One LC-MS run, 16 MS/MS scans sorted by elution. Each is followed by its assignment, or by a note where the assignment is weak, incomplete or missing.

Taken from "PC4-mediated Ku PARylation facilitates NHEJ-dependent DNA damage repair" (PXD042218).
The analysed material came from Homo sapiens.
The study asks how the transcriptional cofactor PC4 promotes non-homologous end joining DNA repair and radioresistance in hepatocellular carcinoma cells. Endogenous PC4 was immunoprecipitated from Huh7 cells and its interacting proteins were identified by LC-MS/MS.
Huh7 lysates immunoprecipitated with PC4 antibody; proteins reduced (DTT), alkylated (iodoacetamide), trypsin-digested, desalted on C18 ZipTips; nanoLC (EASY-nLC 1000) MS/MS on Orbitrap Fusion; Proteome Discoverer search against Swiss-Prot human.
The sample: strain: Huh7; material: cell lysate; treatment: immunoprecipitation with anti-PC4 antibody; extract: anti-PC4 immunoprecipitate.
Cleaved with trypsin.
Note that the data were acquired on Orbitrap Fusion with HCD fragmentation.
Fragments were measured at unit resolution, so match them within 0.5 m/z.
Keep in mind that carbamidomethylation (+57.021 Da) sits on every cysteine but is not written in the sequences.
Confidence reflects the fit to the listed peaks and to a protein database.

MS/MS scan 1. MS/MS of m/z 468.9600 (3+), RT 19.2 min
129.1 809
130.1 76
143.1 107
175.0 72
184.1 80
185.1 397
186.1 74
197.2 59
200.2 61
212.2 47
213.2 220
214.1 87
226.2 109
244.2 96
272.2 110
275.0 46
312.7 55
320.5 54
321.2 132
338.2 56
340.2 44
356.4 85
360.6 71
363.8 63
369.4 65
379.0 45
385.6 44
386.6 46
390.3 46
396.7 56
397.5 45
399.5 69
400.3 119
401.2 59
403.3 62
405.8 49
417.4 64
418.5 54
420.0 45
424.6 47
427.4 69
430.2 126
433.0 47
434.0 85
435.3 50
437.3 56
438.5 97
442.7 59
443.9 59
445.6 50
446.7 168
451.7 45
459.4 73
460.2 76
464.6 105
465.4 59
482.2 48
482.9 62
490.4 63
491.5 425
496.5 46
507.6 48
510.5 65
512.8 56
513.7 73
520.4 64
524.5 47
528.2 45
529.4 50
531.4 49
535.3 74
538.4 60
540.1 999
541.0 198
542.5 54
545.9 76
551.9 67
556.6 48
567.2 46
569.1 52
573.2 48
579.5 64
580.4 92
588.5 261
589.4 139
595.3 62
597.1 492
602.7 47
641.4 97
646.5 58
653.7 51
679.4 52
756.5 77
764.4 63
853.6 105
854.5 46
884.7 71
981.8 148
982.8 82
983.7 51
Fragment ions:
* 175.0 = y1 +R
* 272.2 = y2 +P
* 400.3 = y3 +K
* 641.4 = y5 +LK
* 321.2 = y5++
* 756.5 = y6 +D
* 981.8 = y8 +PK
* 491.5 = y8++
* 540.1 = y9++ +P
* 597.1 = y10++ +N
* 213.2 = b2 +IV
* 764.4 = b7
* 434.0 = y7-H2O++
* 430.2 = b8-H2O++
* 185.1 = a2
* 982.8 = y8 M+1
Suggested sequence: IVNPPKDLKKPR (confidence 99%)

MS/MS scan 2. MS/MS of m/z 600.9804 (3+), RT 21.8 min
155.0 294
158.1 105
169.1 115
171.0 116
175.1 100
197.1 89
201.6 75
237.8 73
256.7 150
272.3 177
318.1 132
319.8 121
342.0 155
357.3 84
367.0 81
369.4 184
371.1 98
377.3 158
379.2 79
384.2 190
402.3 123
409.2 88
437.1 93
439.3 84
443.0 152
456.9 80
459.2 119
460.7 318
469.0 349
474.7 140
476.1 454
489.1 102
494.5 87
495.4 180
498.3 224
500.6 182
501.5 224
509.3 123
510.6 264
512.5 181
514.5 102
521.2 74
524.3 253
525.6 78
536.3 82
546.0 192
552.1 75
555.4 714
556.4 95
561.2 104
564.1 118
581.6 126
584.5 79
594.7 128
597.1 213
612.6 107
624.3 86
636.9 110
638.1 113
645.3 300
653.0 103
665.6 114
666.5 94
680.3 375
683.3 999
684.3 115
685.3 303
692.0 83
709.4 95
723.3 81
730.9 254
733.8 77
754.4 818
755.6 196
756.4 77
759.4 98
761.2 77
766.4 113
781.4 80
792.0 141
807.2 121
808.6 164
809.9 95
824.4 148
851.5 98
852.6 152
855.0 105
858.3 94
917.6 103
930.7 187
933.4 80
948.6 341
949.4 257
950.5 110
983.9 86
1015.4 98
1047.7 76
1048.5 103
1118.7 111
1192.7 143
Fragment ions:
* 175.1 = y1 +R
* 272.3 = y2 +P
* 498.3 = y4 +PE
* 555.4 = y5 +G
* 683.3 = y6 +Q
* 754.4 = y7 +A
* 1192.7 = y12
* 597.1 = y12++
* 645.3 = y13++ +P
* 709.4 = y14++ +Q
* 169.1 = b2 +AP
* 384.2 = b4 +SK
* 256.7 = b5++ +Q
* 948.6 = b10
* 474.7 = b10++
* 1047.7 = b11 +V
* 524.3 = b11++
* 1118.7 = b12 +A
* 158.1 = y1-NH3
* 495.4 = b5-NH3
* 556.4 = y5 M+1
* 684.3 = y6 M+1
* 755.6 = y7 M+1
Suggested sequence: APSKQPPAGNVAQGPEPR (confidence 99%)

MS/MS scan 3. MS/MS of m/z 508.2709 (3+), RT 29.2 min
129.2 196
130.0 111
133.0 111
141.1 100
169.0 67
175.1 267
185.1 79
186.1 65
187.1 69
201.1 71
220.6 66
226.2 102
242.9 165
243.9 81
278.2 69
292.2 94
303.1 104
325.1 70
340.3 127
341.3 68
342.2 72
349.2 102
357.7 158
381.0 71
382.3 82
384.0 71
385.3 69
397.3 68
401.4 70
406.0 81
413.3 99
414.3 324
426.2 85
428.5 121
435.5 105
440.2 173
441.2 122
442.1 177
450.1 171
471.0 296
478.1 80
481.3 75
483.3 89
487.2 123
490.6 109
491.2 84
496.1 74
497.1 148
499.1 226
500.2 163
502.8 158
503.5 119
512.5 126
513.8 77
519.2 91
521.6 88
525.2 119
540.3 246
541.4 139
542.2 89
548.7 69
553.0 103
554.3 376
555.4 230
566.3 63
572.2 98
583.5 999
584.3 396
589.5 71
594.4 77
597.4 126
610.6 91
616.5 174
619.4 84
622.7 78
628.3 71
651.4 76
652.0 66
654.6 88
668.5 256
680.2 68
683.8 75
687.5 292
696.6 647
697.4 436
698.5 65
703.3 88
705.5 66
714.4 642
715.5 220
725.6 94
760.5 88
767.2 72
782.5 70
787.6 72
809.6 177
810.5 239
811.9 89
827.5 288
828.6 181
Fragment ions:
* 440.2 = y3 +HQR
* 554.3 = y4 +N
* 714.4 = y5 +C
* 827.5 = y6 +L
* 414.3 = y6++
* 471.0 = y7++ +I
* 342.2 = b3 +ANR
* 413.3 = b4 +A
* 512.5 = b5 +V
* 583.5 = b6 +A
* 292.2 = b6++
* 696.6 = b7 +I
* 809.6 = b8 +L
* 584.3 = b6 M+1
* 715.5 = y5 M+1
* 828.6 = y6 M+1
Suggested sequence: ANRAVAILCNHQR (confidence 99%)

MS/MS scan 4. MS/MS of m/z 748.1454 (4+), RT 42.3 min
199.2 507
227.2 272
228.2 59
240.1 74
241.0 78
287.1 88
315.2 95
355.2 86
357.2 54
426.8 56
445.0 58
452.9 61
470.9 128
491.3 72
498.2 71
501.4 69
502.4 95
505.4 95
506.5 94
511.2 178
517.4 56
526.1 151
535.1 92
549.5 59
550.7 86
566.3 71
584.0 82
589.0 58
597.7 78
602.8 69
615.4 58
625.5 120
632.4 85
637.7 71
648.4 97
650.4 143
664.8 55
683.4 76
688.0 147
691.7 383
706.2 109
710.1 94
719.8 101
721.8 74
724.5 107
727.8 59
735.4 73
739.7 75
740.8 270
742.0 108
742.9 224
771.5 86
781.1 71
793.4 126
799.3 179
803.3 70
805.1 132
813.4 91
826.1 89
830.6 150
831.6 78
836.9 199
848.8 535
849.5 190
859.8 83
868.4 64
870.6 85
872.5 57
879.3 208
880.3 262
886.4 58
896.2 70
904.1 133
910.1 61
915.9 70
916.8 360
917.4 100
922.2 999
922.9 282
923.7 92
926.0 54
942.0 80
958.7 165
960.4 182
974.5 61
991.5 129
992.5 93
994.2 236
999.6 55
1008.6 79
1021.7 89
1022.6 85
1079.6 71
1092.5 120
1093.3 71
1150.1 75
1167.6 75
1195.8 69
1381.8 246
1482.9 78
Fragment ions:
* 549.5 = y5
* 650.4 = y6 +T
* 1021.7 = y9 +ENK
* 1092.5 = y10 +A
* 879.3 = y24+++
* 922.2 = y25+++ +Q
* 227.2 = b2 +LI
* 355.2 = b3 +Q
* 1008.6 = b8
* 584.0 = b10++ +SA
* 735.4 = b6-NH3
* 199.2 = a2
* 724.5 = a6
* 632.4 = y6-H2O or y18+++
* 691.7 = y13++ or b12++
* 805.1 = y15++ or b14++
* 848.8 = b15++ or y16++
* 991.5 = y19++ or b8-NH3
* 1381.8 = b12 or y13
* 1093.3 = y10 M+1
Suggested sequence: LIQQLRQQSAQSQVSTTAENKTTTTAR (confidence 99%)

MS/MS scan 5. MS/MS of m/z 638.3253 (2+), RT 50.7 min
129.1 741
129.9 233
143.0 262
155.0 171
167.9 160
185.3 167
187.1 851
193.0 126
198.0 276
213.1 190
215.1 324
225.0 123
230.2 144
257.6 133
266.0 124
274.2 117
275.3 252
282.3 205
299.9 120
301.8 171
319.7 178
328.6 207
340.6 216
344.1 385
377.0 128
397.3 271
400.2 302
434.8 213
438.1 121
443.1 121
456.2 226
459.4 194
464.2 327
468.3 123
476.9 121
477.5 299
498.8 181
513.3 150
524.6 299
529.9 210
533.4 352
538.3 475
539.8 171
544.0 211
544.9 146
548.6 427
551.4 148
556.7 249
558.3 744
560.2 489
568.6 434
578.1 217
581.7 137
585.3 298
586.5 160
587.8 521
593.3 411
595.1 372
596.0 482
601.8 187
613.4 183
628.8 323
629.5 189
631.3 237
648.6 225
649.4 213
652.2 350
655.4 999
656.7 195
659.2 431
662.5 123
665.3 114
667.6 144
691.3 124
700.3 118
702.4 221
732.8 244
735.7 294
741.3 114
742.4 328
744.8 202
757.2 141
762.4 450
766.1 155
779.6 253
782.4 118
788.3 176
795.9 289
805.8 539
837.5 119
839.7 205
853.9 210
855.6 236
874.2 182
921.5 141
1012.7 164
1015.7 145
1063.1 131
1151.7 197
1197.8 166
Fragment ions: none made
Suggested sequence: not identified

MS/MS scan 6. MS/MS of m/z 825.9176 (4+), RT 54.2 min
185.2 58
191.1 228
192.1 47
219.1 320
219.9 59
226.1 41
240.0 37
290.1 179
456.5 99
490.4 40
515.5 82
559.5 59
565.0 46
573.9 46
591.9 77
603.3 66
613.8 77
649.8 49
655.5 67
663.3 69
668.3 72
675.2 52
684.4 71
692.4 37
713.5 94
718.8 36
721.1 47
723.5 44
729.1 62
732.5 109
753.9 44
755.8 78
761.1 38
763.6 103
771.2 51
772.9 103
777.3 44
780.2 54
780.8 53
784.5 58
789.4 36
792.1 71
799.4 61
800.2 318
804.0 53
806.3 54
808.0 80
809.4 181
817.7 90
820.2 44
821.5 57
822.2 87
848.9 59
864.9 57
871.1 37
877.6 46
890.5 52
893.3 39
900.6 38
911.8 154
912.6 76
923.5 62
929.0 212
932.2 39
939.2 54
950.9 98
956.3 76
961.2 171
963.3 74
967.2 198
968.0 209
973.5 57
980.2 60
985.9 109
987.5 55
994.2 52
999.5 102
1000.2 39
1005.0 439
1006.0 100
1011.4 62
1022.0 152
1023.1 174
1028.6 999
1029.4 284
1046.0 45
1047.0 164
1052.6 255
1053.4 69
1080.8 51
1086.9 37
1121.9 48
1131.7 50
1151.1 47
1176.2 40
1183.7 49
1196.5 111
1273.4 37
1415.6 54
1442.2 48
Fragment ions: none made
Suggested sequence: unassigned

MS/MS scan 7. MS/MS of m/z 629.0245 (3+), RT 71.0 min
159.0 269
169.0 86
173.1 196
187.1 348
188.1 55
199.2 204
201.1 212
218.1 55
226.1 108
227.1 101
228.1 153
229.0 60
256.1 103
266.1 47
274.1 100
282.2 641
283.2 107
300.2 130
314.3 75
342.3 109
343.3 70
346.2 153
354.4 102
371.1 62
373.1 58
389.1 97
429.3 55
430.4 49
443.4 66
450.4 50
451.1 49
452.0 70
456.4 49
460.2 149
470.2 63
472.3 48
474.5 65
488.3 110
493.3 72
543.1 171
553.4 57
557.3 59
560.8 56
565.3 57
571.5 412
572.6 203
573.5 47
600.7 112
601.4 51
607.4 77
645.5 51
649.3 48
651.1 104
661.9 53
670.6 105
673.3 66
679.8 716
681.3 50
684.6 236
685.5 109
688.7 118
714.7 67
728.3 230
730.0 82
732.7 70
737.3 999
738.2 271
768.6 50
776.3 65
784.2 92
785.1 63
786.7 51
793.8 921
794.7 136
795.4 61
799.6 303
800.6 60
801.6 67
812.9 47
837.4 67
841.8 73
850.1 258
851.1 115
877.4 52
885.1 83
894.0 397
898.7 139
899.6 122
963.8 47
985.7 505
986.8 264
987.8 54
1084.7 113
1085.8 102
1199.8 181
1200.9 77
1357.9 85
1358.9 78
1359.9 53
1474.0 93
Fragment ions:
* 218.1 = y2 +AK
* 346.2 = y3 +K
* 474.5 = y4 +K
* 571.5 = y5 +P
* 684.6 = y6 +L
* 799.6 = y7 +D
* 898.7 = y8 +V
* 985.7 = y9 +S
* 493.3 = y9++
* 1084.7 = y10 +V
* 543.1 = y10++
* 1199.8 = y11 +D
* 600.7 = y11++
* 651.1 = y12++ +T
* 1357.9 = y13 +G
* 679.8 = y13++
* 737.3 = y14++ +D
* 793.8 = y15++ +L
* 850.1 = y16++ +L
* 187.1 = b2 +VS
* 300.2 = b3 +L
* 801.6 = b8
* 601.4 = b12++
* 670.6 = y13-H2O++
* 572.6 = y5 M+1
* 685.5 = y6 M+1
* 800.6 = y7 M+1
* 986.8 = y9 M+1
* 1200.9 = y11 M+1
* 1358.9 = y13 M+1
Suggested sequence: VSLLDGTDVSVDLPKKAK (confidence 99%)

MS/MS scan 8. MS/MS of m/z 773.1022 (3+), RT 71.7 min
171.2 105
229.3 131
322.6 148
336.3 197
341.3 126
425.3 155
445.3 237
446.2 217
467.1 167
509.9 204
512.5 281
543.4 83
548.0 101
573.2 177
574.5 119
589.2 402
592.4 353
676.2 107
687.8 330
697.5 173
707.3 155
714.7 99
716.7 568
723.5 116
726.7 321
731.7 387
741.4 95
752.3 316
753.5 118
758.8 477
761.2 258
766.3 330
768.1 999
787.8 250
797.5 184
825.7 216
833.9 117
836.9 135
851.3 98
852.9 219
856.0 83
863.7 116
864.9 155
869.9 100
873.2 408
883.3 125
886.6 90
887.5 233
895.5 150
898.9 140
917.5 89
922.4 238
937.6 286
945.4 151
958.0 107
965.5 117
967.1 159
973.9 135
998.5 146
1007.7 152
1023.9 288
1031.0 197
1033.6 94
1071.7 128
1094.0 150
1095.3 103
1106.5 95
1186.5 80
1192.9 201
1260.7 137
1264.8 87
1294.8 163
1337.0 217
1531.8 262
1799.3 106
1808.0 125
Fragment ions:
* 445.3 = y4
* 787.8 = y7 +TLK
* 886.6 = y8 +V
* 1023.9 = y9 +H
* 512.5 = y9++
* 1264.8 = y11 +LQ
* 752.3 = b7
* 1294.8 = b12
* 716.7 = b13++ +H
* 766.3 = b14++ +V
* 873.2 = b16++ +TL
Suggested sequence: ARNPLVTVSDLQHVTLKPNSK (confidence 98%)

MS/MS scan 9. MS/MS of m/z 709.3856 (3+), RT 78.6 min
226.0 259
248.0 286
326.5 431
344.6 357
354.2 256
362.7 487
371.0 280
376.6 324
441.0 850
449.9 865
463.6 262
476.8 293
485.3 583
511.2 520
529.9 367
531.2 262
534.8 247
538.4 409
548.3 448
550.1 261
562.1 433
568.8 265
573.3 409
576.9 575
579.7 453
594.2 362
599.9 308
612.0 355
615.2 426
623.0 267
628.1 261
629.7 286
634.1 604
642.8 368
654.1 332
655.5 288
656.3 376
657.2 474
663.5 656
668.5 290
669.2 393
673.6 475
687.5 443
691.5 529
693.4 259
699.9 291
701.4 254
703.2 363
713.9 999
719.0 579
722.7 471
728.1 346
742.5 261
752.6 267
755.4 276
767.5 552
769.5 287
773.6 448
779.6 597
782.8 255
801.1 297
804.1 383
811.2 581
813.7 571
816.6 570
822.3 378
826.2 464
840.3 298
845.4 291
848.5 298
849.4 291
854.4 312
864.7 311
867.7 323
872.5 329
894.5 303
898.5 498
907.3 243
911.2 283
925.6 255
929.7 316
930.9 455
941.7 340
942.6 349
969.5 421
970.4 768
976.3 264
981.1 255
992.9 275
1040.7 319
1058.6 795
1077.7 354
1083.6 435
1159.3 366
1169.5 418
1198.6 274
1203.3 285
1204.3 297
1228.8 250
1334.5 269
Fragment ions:
* 687.5 = y6
* 816.6 = y7 +E
* 929.7 = y8 +L
* 1058.6 = y9 +E
* 529.9 = y9++
* 579.7 = y10++ +V
* 1228.8 = y11 +A
* 615.2 = y11++
* 769.5 = b6
* 898.5 = b7 +E
* 449.9 = b7++
* 969.5 = b8 +A
* 485.3 = b8++
* 534.8 = b9++ +V
* 656.3 = b11++ +EL
Suggested sequence: ERQQQVEAVELEAKEVLK (confidence 90%)

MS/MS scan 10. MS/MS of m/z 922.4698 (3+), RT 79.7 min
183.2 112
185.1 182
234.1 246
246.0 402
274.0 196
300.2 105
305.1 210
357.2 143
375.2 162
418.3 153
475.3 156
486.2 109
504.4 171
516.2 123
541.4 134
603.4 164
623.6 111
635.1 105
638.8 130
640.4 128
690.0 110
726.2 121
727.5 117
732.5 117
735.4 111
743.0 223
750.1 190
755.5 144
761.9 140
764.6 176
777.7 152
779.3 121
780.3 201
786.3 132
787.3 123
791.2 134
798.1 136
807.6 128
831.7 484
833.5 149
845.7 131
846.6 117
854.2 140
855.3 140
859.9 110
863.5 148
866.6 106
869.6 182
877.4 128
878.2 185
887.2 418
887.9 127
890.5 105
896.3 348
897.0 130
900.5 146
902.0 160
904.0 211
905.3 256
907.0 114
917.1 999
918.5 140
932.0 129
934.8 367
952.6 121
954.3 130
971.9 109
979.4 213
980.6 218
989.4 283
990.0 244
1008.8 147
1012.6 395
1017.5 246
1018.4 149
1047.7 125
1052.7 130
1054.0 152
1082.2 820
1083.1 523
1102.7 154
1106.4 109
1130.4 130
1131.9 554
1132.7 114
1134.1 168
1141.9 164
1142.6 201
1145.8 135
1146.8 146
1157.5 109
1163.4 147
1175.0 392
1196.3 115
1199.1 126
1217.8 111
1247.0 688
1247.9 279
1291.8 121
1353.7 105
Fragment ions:
* 234.1 = y2 +SK
* 305.1 = y3 +A
* 418.3 = y4 +L
* 475.3 = y5 +G
* 732.5 = y7 +QE
* 1082.2 = y20++
* 1131.9 = y21++ +V
* 1196.3 = y22++ +E
* 1247.0 = y23++ +T
* 831.7 = y23+++
* 274.0 = b2 +CL
* 375.2 = b3 +T
* 603.4 = b5 +EV
* 780.3 = b14++
* 854.2 = b15++ +F
* 1175.0 = b21++
* 357.2 = b3-H2O
* 486.2 = b4-H2O
* 246.0 = a2
* 989.4 = y18++ or a10
* 1017.5 = b10 or b18++
Suggested sequence: CLTEVGKATGRPECFLTIQEGLASK (confidence 99%)

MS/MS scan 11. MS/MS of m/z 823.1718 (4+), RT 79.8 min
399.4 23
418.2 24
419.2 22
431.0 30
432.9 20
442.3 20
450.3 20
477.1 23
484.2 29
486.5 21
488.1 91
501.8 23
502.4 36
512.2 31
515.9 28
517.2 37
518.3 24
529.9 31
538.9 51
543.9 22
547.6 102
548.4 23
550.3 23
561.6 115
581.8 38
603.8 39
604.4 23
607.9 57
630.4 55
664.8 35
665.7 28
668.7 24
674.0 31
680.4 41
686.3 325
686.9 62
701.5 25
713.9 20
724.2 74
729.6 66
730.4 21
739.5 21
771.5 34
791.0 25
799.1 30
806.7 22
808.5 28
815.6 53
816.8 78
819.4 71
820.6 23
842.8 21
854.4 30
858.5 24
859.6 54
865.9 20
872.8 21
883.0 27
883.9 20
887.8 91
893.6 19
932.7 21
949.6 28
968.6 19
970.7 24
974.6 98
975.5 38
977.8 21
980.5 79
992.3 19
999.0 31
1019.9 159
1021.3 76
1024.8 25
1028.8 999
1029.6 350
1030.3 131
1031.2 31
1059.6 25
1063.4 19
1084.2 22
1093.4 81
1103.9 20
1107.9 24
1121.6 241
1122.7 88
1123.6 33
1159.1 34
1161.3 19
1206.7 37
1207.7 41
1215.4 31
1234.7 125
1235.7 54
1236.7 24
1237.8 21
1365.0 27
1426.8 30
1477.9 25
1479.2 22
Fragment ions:
* 418.2 = y4
* 630.4 = y6 +LV
* 729.6 = y7 +V
* 970.7 = y9 +QI
* 1477.9 = y13
* 1028.8 = y19++
* 686.3 = y19+++
* 974.6 = b9
* 488.1 = b9++
* 1121.6 = b10 +F
* 561.6 = b10++
* 1234.7 = b11 +I
* 887.8 = b24+++
* 730.4 = y7 M+1
* 975.5 = b9 M+1
* 1122.7 = b10 M+1
* 1235.7 = b11 M+1
Suggested sequence: LSTGREAVCFIPGEGHTLQEHQIVLVEGGR (confidence 99%)

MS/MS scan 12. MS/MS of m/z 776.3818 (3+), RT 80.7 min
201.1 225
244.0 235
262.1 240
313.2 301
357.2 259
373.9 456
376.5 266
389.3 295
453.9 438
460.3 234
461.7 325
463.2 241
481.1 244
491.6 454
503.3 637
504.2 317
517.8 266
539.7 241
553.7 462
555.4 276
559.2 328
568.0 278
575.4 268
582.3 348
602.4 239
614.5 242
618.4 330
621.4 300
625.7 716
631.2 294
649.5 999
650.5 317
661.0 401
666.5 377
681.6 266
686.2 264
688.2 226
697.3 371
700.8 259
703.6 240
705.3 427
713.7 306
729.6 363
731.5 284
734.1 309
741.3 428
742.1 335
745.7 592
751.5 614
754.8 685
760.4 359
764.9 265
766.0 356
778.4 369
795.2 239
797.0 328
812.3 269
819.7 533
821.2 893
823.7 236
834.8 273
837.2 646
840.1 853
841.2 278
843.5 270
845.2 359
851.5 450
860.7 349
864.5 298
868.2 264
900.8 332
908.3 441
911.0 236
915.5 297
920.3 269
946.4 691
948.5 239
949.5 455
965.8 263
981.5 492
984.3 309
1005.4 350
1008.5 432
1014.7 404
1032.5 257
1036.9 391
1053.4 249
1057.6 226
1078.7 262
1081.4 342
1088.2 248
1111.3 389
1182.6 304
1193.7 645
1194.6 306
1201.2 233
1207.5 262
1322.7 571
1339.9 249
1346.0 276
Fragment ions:
* 262.1 = y2 +DK
* 834.8 = y7
* 949.5 = y8 +D
* 1193.7 = y10 +DE
* 1322.7 = y11 +E
* 840.1 = y14++ +PCV
* 649.5 = b7
* 373.9 = b8++ +P
* 453.9 = b9++ +C
* 503.3 = b10++ +V
* 568.0 = b11++ +E
* 625.7 = b12++ +D
* 821.2 = b15++ +EDF
* 1078.7 = y9 or y18++
* 650.5 = b7 M+1
* 1194.6 = y10 M+1
Suggested sequence: GGGLKHVPCVEDEDFIQALDK (confidence 99%)

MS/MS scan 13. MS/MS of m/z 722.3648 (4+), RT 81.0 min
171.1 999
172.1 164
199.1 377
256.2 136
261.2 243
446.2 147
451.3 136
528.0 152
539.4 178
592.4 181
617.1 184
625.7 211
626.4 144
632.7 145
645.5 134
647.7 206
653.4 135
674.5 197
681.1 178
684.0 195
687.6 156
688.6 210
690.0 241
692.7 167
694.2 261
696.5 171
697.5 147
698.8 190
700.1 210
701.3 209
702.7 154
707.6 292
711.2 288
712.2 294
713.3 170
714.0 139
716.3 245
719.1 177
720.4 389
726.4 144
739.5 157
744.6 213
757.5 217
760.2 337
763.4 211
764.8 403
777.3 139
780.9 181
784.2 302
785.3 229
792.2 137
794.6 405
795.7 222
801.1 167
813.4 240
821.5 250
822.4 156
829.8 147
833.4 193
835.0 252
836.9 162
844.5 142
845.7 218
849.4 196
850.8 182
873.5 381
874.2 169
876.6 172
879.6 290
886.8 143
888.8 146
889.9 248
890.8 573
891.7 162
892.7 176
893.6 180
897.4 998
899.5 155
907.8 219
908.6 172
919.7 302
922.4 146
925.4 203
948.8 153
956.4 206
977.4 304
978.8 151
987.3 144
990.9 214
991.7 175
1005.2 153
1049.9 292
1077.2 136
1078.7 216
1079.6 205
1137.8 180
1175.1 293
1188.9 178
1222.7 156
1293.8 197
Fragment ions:
* 261.2 = y2 +NK
* 833.4 = y7
* 977.4 = y9 +SG
* 1078.7 = y10 +T
* 1222.7 = y12 +GS
* 1293.8 = y13 +A
* 199.1 = b2 +VV
* 539.4 = b6
* 171.1 = a2
* 873.5 = y25+++ or y8-NH3
* 890.8 = y8 or y26-H2O+++
Suggested sequence: VVAGVLHLGNIDFEEAGSTSGGCNLKNK (confidence 99%)

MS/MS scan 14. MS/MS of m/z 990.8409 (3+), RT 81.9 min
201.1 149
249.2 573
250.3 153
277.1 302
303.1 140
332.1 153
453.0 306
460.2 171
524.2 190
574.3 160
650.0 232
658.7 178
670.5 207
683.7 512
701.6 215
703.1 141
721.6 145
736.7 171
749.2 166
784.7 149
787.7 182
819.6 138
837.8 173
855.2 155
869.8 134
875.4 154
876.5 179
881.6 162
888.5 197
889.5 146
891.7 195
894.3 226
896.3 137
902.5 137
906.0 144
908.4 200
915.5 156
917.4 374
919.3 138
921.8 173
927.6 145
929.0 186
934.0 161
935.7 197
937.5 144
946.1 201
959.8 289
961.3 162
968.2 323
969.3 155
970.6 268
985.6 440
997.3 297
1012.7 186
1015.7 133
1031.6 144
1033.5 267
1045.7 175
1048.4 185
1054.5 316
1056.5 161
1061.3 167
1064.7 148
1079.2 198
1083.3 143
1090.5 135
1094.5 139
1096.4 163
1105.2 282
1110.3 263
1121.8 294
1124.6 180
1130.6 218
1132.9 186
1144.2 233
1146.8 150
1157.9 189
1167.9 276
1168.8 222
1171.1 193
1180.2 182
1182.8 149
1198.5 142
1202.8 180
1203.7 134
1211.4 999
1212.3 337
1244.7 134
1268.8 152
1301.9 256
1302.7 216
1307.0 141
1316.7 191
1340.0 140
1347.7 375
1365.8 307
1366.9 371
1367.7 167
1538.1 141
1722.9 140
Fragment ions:
* 1121.8 = y10
* 1268.8 = y11 +M(ox)
* 1365.8 = y12 +P
* 683.7 = y12++
* 1167.9 = y22++
* 1211.4 = y23++ +S
* 1347.7 = y26++ +SSV
* 277.1 = b2 +YL
* 249.2 = a2
Suggested sequence: YLSSVSSQETQGGPLAPM(ox)TGTIEKVFVK (confidence 90%)

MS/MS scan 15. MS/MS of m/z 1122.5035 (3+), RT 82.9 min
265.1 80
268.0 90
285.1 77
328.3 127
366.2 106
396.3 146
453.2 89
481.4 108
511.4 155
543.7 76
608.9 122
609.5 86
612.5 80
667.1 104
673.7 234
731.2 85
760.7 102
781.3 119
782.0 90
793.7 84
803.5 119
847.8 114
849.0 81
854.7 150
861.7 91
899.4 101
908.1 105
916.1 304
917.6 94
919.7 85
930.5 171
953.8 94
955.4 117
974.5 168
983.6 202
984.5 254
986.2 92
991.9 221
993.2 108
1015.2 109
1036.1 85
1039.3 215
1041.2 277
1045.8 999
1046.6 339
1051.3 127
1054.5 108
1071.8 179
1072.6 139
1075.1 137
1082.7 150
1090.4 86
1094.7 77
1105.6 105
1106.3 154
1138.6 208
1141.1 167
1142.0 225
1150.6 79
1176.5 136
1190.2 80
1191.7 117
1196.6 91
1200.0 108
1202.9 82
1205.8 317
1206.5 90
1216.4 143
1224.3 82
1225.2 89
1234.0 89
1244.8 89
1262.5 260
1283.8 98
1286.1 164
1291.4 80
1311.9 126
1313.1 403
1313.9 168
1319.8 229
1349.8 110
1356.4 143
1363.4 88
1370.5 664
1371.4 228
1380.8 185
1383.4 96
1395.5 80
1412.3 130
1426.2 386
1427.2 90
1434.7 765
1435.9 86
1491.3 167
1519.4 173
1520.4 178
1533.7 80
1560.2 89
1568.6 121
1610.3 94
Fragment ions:
* 983.6 = y17++
* 1041.2 = y18++ +D
* 1105.6 = y19++ +E
* 1141.1 = y20++ +A
* 1205.8 = y21++ +E
* 1313.1 = y23++ +TL
* 1370.5 = y24++ +D
* 1519.4 = y27++ +GIQ
* 1045.8 = y28+++ +P
* 543.7 = b11++
* 953.8 = b19++
* 1224.3 = b24++
* 1138.6 = b12-H2O
* 1150.6 = b23-H2O++
* 919.7 = y15++ or y7
Suggested sequence: GSSPGIQDTLEAEDGAFETDEAPEDRILSCR (confidence 99%)

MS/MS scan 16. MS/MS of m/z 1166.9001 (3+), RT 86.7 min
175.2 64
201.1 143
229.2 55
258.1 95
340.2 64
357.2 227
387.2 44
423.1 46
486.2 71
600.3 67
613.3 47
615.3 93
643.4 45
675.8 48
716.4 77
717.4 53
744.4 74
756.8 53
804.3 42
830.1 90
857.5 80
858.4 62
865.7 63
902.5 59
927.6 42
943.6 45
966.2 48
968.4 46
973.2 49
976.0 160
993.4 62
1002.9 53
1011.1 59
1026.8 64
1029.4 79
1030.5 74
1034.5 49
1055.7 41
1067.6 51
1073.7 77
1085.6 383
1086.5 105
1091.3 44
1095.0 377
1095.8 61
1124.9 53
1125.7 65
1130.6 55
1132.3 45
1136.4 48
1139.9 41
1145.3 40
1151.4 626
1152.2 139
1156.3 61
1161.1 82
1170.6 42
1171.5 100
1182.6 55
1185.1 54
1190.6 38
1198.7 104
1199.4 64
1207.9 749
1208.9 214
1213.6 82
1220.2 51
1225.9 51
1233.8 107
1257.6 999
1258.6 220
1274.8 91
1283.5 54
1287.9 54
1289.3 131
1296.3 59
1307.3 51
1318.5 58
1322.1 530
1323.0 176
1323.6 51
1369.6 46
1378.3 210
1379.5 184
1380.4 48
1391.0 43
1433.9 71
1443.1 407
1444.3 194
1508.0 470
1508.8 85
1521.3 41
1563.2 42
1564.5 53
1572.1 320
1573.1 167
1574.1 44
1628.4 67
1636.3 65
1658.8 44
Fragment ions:
* 175.2 = y1 +R
* 643.4 = y5
* 1658.8 = y14
* 830.1 = y14++
* 865.7 = y15++ +A
* 1095.0 = y19++
* 1151.4 = y20++ +L
* 1207.9 = y21++ +L
* 1257.6 = y22++ +V
* 1322.1 = y23++ +E
* 1378.3 = y24++ +L
* 1443.1 = y25++ +E
* 1572.1 = y27++ +EE
* 229.2 = b2 +DI
* 357.2 = b3 +Q
* 486.2 = b4 +E
* 615.3 = b5 +E
* 744.4 = b6 +E
* 857.5 = b7 +L
* 1085.6 = b9 +EV
* 1198.7 = b10 +L
* 340.2 = b3-NH3
* 968.4 = b8-H2O
* 1067.6 = b9-H2O
* 201.1 = a2
* 1161.1 = parent-H2O+++
* 1086.5 = b9 M+1
Suggested sequence: DIQEEELEVLLEEEAAGGDEDREKEILIER (confidence 99%)